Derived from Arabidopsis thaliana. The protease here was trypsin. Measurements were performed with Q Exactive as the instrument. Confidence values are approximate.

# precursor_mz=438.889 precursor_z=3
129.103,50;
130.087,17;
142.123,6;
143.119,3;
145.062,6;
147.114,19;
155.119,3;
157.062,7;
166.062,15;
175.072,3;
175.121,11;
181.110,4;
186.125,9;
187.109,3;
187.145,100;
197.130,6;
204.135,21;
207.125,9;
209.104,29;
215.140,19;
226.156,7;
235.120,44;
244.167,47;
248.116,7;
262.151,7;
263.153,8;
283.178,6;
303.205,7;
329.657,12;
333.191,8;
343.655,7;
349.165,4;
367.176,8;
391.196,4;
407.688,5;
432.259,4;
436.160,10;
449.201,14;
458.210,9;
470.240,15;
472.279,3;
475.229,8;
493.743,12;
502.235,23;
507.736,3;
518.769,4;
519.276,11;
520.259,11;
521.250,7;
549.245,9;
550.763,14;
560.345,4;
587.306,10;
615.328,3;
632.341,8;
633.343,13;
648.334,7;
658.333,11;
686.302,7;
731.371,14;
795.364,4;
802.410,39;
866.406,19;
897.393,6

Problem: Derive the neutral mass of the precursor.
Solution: Subtract 1.00728 from the m/z and multiply the result by 3: 1313.645 Da.

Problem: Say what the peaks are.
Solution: y1 +R 175.121; y3 +TG 333.191; y4 +V 432.259; y6 +ES 648.334; y7 +M[Oxidation] 795.364; y8 +A 866.406; y9^2+ +H 502.235; y10^2+ +P 550.763; b2 +TL 215.140; y7-CH4SO 731.371; y8-CH4SO 802.410; y9-CH4SO^2+ 470.240; b2-H2O 197.130; a2 187.145

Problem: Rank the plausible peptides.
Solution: TLPHAM[Oxidation]ESVTGR (0.99)

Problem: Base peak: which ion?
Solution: The peak at m/z 187.145 comes from a2, that is, the first 2 residues (TL), charge 1+, minus CO.

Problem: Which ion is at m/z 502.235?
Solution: The peak at m/z 502.235 is assigned to y9^2+, which represents the last 9 residues (HAMESVTGR), charge 2+.

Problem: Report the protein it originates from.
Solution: Trigger factor-like protein TIG, Chloroplastic (TIG, Q8S9L5), residues 171 to 182 (shared; other genes: 1).